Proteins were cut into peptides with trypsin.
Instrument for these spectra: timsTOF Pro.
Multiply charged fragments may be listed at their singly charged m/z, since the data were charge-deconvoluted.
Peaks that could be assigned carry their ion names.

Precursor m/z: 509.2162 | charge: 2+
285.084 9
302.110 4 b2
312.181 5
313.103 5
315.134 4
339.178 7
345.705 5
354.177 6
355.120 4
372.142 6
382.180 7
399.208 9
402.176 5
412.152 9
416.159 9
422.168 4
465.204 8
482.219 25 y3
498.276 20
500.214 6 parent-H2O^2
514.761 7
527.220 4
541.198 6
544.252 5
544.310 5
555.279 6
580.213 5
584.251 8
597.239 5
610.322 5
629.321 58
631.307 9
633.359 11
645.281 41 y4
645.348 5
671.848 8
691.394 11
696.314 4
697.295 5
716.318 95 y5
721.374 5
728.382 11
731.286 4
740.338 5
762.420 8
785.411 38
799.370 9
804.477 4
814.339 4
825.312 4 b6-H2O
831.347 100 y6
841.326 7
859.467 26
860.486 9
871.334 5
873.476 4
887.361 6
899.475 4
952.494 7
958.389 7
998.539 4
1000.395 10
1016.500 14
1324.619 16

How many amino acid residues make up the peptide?
Peptide length = 7 residues.

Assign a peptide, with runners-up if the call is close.
WDAYC[Carbamidomethyl]FR, probability 98%